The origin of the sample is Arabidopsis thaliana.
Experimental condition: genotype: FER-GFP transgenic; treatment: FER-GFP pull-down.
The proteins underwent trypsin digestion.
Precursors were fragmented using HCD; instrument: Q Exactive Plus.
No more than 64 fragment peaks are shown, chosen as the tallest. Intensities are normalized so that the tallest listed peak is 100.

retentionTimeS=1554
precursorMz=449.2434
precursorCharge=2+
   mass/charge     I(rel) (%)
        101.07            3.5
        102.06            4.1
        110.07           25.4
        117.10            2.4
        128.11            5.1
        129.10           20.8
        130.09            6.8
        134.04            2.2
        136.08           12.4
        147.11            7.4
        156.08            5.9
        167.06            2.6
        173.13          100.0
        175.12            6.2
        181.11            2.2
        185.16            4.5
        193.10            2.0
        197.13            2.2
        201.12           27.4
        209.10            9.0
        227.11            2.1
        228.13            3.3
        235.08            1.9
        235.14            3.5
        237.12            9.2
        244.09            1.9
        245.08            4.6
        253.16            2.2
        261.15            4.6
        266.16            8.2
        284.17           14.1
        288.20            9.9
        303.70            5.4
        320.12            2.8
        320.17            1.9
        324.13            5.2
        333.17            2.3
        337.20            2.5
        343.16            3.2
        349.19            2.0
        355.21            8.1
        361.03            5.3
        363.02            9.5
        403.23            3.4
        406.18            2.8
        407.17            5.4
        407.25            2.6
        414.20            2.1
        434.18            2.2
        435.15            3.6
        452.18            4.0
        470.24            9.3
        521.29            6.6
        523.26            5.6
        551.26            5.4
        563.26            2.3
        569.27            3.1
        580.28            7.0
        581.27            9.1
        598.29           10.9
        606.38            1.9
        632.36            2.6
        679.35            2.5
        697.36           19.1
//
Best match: SLVQDAHK
Certainty: 99%
Runners-up: none
PTMs: none; Precursor error: +0.7 ppm; Share of listed intensity explained: 65%; Peptide ends: one end was not made by the enzyme; Stretches of unproven order: S1-L2
Ions assigned: 101.07: Q immonium, 110.07: H immonium, 129.10: y1-H2O, 130.09: y1-NH3, 147.11: y1, 173.13: a2, 181.11: int. AH-CO, 201.12: b2, 209.10: int. AH, 228.13: int. VQ, 244.09: int. QD, 266.16: y2-H2O, 284.17: y2, 324.13: int. DAH, 337.20: y3-H2O, 343.16: int. VQD, 349.19: y6++, 355.21: y3, 414.20: int. VQDA, 470.24: y4, 580.28: y5-H2O, 581.27: y5-NH3, 598.29: y5, 679.35: y6-H2O, 697.36: y6